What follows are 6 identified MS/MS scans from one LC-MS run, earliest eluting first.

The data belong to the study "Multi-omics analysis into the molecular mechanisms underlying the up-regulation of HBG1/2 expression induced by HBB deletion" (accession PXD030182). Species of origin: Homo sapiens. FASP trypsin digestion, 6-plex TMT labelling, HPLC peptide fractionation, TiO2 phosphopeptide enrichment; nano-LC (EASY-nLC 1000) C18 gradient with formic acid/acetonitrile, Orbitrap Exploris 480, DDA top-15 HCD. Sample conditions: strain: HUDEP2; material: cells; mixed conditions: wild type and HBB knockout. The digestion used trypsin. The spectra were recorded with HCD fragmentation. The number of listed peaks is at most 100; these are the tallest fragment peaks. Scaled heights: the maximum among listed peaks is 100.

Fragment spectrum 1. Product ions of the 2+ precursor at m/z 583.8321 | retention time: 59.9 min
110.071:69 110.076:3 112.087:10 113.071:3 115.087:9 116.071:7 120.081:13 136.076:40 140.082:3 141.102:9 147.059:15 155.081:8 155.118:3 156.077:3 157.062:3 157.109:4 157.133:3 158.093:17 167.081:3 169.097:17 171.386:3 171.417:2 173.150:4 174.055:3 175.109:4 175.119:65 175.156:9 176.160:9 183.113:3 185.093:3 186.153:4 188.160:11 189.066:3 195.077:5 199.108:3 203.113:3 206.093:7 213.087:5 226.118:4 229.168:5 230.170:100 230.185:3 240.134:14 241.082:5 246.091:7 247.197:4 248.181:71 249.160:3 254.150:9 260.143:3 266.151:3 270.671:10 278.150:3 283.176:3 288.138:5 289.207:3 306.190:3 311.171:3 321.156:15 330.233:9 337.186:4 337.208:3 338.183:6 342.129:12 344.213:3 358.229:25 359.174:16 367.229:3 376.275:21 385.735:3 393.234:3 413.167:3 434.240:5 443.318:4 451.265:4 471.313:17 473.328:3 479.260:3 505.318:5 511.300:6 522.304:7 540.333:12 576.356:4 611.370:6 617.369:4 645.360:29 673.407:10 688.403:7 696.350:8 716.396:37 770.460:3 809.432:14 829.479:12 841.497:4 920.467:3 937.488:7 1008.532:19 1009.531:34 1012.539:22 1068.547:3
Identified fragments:
- 175.119: y1 +R
- 338.183: y2 +Y
- 451.265: y3 +I
- 522.304: y4 +A
- 696.350: y5 +C[+71.0371]
- 809.432: y6 +L
- 358.229: b1 +[+229.1629]-Q
- 471.313: b2 +L
- 645.360: b3 +C[+71.0371]
- 716.396: b4 +A
- 829.479: b5 +I
- 157.109: y1-H2O
- 158.093: y1-NH3
- 321.156: y2-NH3
- 434.240: y3-NH3
- 330.233: a1
- 443.318: a2
- 617.369: a3
- 688.403: a4
- 359.174: int LC[+71.0371]A
- 112.087: R-NH3 immonium
- 136.076: Y immonium
- 230.170: whole tag
Sequences that fit:
1. [+229.1629]-QLC[+71.0371]AIYR (fairly high, 90%)

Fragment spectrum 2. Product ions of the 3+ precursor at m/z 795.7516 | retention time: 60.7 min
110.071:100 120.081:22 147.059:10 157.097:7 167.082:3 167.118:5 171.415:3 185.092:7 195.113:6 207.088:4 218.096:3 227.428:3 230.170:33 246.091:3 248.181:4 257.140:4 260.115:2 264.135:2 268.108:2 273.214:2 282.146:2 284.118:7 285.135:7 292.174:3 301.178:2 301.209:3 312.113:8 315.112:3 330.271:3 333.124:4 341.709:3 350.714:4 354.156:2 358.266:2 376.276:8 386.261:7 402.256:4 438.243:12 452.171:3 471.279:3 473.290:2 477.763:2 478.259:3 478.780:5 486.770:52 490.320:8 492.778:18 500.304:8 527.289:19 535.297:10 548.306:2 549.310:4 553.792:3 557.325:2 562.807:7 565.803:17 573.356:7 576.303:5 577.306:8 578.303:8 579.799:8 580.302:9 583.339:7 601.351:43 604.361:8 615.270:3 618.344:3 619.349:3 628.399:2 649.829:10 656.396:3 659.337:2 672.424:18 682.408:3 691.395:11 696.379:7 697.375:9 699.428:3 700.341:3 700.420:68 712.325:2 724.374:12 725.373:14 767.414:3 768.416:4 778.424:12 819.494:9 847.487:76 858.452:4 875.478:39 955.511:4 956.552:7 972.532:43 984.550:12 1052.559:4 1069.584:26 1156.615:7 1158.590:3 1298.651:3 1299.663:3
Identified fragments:
- 376.276: y1 +K[+229.1629]
- 490.320: y2 +N
- 604.361: y3 +N
- 691.395: y4 +S
- 778.424: y5 +S
- 875.478: y6 +P
- 438.243: y6 2+
- 972.532: y7 +P
- 486.770: y7 2+
- 1069.584: y8 +P
- 535.297: y8 2+
- 1156.615: y9 +S
- 386.261: b2 +[+229.1629]-GV
- 500.304: b3 +N
- 601.351: b4 +T
- 700.420: b5 +V
- 847.487: b6 +F
- 984.550: b7 +H
- 492.778: b7 2+
- 1158.590: b8 +C[+71.0371]
- 579.799: b8 2+
- 473.290: y2-NH3
- 858.452: y6-NH3
- 955.511: y7-NH3
- 477.763: y7-H2O 2+
- 478.259: y7-NH3 2+
- 1052.559: y8-NH3
- 583.339: b4-H2O
- 682.408: b5-H2O
- 1298.651: b10-H2O
- 649.829: b10-H2O 2+
- 358.266: a2
- 573.356: a4
- 672.424: a5
- 819.494: a6
- 956.552: a7
- 157.097: int SP-CO
- 167.082: int SP-H2O
- 167.118: int PP-CO
- 185.092: int SP
- 195.113: int PP
- 218.096: int C[+71.0371]A-CO
- 246.091: int C[+71.0371]A
- 257.140: int FH-CO
- 264.135: int SPP-H2O
- 282.146: int SPP
- 284.118: int HC[+71.0371]-CO
- 285.135: int FH
- 312.113: int HC[+71.0371]
- 315.112: int C[+71.0371]AS-H2O
- 333.124: int C[+71.0371]AS
- 110.071: H immonium
- 120.081: F immonium
- 230.170: whole tag
- 580.302: b8 2+ M+1
- 1299.663: b10-H2O M+1
Sequences that fit:
1. [+229.1629]-GVNTVFHC[+71.0371]ASPPPSSNNK[+229.1629] (fairly high, 90%)

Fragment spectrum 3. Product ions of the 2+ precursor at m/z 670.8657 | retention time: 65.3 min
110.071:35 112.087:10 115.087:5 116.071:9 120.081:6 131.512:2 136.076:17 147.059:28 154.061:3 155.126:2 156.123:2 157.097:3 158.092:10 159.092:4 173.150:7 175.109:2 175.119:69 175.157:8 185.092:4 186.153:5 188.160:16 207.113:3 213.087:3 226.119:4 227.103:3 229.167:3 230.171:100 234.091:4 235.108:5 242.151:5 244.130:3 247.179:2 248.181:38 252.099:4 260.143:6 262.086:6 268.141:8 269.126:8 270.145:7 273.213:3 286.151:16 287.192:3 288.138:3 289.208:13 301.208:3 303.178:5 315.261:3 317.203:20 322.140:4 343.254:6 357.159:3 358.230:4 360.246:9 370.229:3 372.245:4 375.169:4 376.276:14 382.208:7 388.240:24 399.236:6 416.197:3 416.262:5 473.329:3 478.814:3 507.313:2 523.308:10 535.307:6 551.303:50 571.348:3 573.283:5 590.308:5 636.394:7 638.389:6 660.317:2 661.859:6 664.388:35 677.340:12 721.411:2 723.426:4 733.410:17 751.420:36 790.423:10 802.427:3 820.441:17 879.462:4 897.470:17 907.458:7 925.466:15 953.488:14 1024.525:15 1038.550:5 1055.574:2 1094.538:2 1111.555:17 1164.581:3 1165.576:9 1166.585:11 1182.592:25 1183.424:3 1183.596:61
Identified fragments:
- 175.119: y1 +R
- 303.178: y2 +Q
- 416.262: y3 +L
- 590.308: y4 +C[+71.0371]
- 677.340: y5 +S
- 790.423: y6 +L
- 953.488: y7 +Y
- 1024.525: y8 +A
- 317.203: b1 +[+229.1629]-S
- 388.240: b2 +A
- 551.303: b3 +Y
- 664.388: b4 +L
- 751.420: b5 +S
- 925.466: b6 +C[+71.0371]
- 1038.550: b7 +L
- 158.092: y1-NH3
- 286.151: y2-NH3
- 399.236: y3-NH3
- 573.283: y4-NH3
- 660.317: y5-NH3
- 370.229: b2-H2O
- 733.410: b5-H2O
- 907.458: b6-H2O
- 289.208: a1
- 360.246: a2
- 523.308: a3
- 636.394: a4
- 723.426: a5
- 897.470: a6
- 661.859: precursor-H2O 2+
- 207.113: int AY-CO
- 234.091: int SC[+71.0371]-CO
- 235.108: int AY
- 242.151: int LQ
- 260.143: int C[+71.0371]L-CO
- 262.086: int SC[+71.0371]
- 288.138: int C[+71.0371]L
- 357.159: int LSC[+71.0371]-H2O
- 375.169: int LSC[+71.0371]
- 416.197: int C[+71.0371]LQ
- 112.087: R-NH3 immonium
- 136.076: Y immonium
- 230.171: whole tag
Sequences that fit:
1. [+229.1629]-SAYLSC[+71.0371]LQR (fairly high, 90%)

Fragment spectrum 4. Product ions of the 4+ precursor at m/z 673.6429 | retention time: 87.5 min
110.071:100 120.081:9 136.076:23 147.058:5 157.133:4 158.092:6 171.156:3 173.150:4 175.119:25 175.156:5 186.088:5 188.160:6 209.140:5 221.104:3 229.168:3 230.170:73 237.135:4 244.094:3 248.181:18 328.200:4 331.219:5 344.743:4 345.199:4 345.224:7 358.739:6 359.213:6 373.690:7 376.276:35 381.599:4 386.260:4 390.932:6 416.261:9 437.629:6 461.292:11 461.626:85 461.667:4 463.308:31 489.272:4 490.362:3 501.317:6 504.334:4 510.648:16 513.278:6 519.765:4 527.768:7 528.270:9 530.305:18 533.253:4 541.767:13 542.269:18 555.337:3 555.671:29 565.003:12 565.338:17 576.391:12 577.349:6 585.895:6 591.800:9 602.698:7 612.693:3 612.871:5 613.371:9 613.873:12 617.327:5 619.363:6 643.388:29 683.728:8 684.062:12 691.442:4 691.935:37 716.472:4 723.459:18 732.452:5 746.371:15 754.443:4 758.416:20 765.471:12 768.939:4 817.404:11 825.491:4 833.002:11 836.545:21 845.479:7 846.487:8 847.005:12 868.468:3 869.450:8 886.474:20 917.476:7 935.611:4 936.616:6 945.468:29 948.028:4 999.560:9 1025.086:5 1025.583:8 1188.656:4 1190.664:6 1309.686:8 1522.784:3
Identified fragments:
- 175.119: y1 +R
- 345.224: y3 +GL
- 416.261: y4 +A
- 530.305: y5 +N
- 643.388: y6 +I
- 758.416: y7 +D
- 886.474: y8 +Q
- 999.560: y9 +I
- 1309.686: y11 +FY
- 359.213: b1 +[TMT6plex]-E
- 716.472: b2 +K[TMT6plex]
- 358.739: b2 2+
- 585.895: b4 2+ +PK[TMT6plex]
- 390.932: b4 3+
- 691.935: b6 2+ +PD
- 461.626: b6 3+
- 765.471: b7 2+ +F
- 510.648: b7 3+
- 847.005: b8 2+ +Y
- 565.003: b8 3+
- 602.698: b9 3+ +I
- 1025.086: b11 2+ +QD
- 683.728: b11 3+
- 158.092: y1-NH3
- 328.200: y3-NH3
- 513.278: y5-NH3
- 868.468: y8-H2O
- 869.450: y8-NH3
- 331.219: a1
- 120.081: F immonium
- 136.076: Y immonium
- 230.170: whole tag
- 565.338: b8 3+ M+1
- 684.062: b11 3+ M+1
- 1025.583: b11 2+ M+1
Sequences that fit:
1. [TMT6plex]-EK[TMT6plex]PK[TMT6plex]PDFYIQDINAGLR (high, 99%)
Further peaks fit a co-eluting peptide: [TMT6plex]-MQQEAQHVLFLSK[TMT6plex] (3+, m/z 673.05): y1 376.276, y2 463.308, b2 489.272, y3 576.391, b3 617.327, y4 723.459, b4 746.371, b5 817.404, y5 836.545, y6 935.611, b6 945.468

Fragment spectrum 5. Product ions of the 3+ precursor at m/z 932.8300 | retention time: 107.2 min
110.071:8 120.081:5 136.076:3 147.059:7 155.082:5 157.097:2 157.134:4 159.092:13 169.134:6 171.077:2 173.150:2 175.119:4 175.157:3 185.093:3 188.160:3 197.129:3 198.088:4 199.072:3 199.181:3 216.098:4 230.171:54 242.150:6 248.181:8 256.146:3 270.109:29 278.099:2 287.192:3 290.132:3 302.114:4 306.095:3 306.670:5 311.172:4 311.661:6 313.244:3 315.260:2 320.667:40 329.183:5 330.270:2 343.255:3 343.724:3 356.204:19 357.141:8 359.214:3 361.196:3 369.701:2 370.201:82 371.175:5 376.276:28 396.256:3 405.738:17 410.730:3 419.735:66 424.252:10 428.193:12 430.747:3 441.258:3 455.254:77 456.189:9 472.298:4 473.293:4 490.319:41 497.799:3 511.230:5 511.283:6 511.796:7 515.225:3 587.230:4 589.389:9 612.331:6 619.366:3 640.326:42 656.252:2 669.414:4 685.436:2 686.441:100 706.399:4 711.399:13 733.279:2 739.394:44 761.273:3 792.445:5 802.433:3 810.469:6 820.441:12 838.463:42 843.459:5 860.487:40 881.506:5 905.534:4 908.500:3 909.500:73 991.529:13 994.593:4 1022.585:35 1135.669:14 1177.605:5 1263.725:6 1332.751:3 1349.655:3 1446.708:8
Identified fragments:
- 376.276: y1 +K[+229.1629]
- 490.319: y2 +N
- 589.389: y3 +V
- 686.441: y4 +P
- 343.724: y4 2+
- 860.487: y5 +C[+71.0371]
- 430.747: y5 2+
- 991.529: y6 +M
- 1177.605: y7 +W
- 1349.655: y9 +GD
- 1446.708: y10 +P
- 287.192: b1 +[+229.1629]-G
- 424.252: b2 +H
- 511.283: b3 +S
- 256.146: b3 2+
- 640.326: b4 +E
- 320.667: b4 2+
- 739.394: b5 +V
- 370.201: b5 2+
- 838.463: b6 +V
- 419.735: b6 2+
- 909.500: b7 +A
- 455.254: b7 2+
- 1022.585: b8 +I
- 511.796: b8 2+
- 1135.669: b9 +L
- 1263.725: b10 +Q
- 473.293: y2-NH3
- 669.414: y4-NH3
- 843.459: y5-NH3
- 311.661: b4-H2O 2+
- 361.196: b5-H2O 2+
- 410.730: b6-H2O 2+
- 1332.751: b11-H2O
- 396.256: a2
- 612.331: a4
- 711.399: a5
- 810.469: a6
- 881.506: a7
- 994.593: a8
- 155.082: int PG
- 157.097: int SP-CO
- 169.134: int PV-CO
- 185.093: int SP
- 197.129: int PV
- 198.088: int QS-H2O
- 216.098: int QS
- 242.150: int LQ
- 270.109: int PGD
- 278.099: int MC[+71.0371]-CO
- 302.114: int DW
- 306.095: int MC[+71.0371]
- 311.172: int PVN
- 329.183: int LQS
- 357.141: int SPGD
- 371.175: int C[+71.0371]PV
- 456.189: int PGDW
- 587.230: int PGDWM
- 761.273: int PGDWMC[+71.0371]
- 110.071: H immonium
- 159.092: W immonium
- 230.171: whole tag
Sequences that fit:
1. [+229.1629]-GHSEVVAILQSPGDWMC[+71.0371]PVNK[+229.1629] (fairly high, 90%)

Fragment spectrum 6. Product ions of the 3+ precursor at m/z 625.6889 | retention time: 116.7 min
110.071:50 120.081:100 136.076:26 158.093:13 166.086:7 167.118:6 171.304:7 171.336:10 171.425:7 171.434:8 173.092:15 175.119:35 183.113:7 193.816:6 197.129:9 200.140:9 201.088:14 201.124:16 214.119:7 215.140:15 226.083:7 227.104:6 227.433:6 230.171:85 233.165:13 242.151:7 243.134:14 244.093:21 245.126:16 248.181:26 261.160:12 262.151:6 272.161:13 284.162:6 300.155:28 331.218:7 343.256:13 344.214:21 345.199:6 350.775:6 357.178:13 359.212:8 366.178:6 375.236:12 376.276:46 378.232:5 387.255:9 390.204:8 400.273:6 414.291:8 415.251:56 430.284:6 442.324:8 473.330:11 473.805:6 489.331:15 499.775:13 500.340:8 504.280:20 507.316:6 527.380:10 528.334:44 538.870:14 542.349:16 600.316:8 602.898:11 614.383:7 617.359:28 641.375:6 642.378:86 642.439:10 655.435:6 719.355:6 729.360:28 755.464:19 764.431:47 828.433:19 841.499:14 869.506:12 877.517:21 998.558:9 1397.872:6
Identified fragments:
- 175.119: y1 +R
- 262.151: y2 +S
- 375.236: y3 +I
- 504.280: y4 +E
- 617.359: y5 +I
- 764.431: y6 +F
- 877.517: y7 +L
- 344.214: b1 +[TMT6plex]-N
- 415.251: b2 +A
- 528.334: b3 +I
- 642.378: b4 +N
- 755.464: b5 +I
- 869.506: b6 +N
- 998.558: b7 +E
- 158.093: y1-NH3
- 245.126: y2-NH3
- 387.255: a2
- 500.340: a3
- 614.383: a4
- 183.113: int IS-H2O
- 201.124: int IS
- 215.140: int EL-CO
- 226.083: int NE-H2O
- 233.165: int LF-CO
- 243.134: int EL
- 244.093: int NE
- 261.160: int LF
- 357.178: int INE
- 390.204: int ELF
- 120.081: F immonium
- 230.171: whole tag
Sequences that fit:
1. [TMT6plex]-NAININELFIEISR (high, 99%)